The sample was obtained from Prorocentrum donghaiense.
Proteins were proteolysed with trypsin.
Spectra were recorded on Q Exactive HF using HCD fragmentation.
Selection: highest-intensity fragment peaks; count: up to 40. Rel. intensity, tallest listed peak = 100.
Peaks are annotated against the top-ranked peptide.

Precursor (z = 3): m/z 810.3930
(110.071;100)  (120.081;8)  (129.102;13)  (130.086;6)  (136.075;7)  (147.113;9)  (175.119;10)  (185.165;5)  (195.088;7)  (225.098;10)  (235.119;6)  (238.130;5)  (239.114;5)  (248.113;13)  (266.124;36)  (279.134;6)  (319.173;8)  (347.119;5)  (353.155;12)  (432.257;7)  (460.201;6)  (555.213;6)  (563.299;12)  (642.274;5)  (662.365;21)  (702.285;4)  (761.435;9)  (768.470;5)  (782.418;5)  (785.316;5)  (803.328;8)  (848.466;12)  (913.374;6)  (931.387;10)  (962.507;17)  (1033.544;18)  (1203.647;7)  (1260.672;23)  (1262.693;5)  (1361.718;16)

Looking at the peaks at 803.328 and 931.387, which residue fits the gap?
The spacing of 128.059 matches glutamine (Q), whose residue mass is 128.059.

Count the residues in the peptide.
Peptide length = 24 residues.

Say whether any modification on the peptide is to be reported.
No, none.

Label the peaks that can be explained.
110.07 is immonium H, 120.08 is immonium F, 175.12 is y1, 195.09 is int GH, 225.10 is int HS, 238.13 is a3, 239.11 is int HT, 248.11 is b3-H2O, 266.12 is b3, 319.17 is y3, 353.16 is b4, 432.26 is y4, 555.21 is b6, 563.30 is y5, 642.27 is b13 2+, 662.37 is y6, 702.29 is b7, 761.44 is y7, 785.32 is b8-H2O, 803.33 is b8, 848.47 is y8, 913.37 is b9-H2O, 931.39 is b9, 962.51 is y9, 1033.54 is y10, 1203.65 is y12, 1260.67 is y13, 1361.72 is y14

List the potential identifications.
AGHSSDFTQHTGGLANSVVMLSGR, probability 0.99

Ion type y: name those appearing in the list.
y1, y3, y4, y5, y6, y7, y8, y9, y10, y12, y13 and y14.

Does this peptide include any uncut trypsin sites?
Zero.